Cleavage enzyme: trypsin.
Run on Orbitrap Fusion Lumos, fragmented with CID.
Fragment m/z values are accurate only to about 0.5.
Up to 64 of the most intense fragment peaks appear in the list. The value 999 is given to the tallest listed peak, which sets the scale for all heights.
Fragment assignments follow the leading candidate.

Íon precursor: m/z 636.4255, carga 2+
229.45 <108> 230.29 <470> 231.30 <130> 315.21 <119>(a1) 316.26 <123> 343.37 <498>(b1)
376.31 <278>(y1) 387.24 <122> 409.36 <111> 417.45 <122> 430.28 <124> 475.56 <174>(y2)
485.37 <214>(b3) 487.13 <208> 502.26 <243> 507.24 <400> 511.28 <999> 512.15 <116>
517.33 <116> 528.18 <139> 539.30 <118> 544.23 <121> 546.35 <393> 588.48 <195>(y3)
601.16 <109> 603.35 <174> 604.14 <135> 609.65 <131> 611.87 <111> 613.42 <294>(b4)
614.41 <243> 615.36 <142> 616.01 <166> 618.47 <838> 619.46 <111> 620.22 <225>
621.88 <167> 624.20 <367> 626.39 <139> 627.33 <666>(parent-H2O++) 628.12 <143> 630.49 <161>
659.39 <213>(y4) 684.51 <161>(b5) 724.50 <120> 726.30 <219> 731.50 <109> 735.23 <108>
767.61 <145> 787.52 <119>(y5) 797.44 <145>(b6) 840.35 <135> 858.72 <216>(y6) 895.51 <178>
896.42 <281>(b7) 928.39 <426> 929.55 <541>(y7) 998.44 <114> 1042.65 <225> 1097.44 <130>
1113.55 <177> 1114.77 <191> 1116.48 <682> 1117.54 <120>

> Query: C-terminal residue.
K, that is, lysine.

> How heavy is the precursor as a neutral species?
It comes to 1270.836 Da, via (m/z − 1.00728) × 2.

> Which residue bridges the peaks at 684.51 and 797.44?
Gap of 112.93 observed, consistent with residue mass 113.08 for leucine or isoleucine (L/I).

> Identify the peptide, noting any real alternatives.
[TMT6plex]-IAAQALVK[TMT6plex] (confidence 99%)

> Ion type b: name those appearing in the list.
b1, b3, b4, b5, b6 and b7.

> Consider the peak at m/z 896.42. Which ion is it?
That's b7 at m/z 896.42, in other words the first 7 residues (IAAQALV), charge 1+.